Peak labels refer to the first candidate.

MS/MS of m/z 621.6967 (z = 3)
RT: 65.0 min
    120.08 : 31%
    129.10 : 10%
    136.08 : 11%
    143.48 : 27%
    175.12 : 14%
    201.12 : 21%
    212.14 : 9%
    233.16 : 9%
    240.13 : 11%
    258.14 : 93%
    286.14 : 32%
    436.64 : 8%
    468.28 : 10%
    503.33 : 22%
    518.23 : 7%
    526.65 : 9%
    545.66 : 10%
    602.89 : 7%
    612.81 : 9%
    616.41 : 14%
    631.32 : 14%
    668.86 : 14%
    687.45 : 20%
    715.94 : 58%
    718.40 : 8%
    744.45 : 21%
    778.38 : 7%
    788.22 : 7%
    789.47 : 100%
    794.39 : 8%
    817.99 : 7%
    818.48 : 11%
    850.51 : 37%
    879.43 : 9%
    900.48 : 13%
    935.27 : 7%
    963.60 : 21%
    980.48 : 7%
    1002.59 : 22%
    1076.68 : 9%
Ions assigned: 175.12 -> y1 | 503.33 -> y4 | 616.41 -> y5 | 687.45 -> y6 | 850.51 -> y7 | 963.60 -> y8 | 1076.68 -> y9 | 602.89 -> y10^2 | 715.94 -> y12^2 | 789.47 -> y13^2 | 526.65 -> y13^3 | 286.14 -> b2 | 900.48 -> b7 | 258.14 -> a2 | 201.12 -> int LS | 468.28 -> int PEKL | 120.08 -> immonium F | 136.08 -> immonium Y
Putative peptide: [Carbamidomethyl]-DIFPEKLIYALSIKR
Probability: 50%
Lower-ranked matches: D[Carbamidomethyl]IFPEKLIYALSIKR [25%]
Localization is not certain.
Measured neutral mass: 1862.068 Da

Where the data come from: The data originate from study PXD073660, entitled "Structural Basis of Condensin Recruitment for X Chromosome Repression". Organism(s): Caenorhabditis elegans. Experimental condition: treatment: BS3 cross-linking; dose: 0.5 mM BS3; extract: in-gel trypsin digest of cross-linked bands. The digest was prepared with trypsin. What were the spectra measured on? Orbitrap Ascend.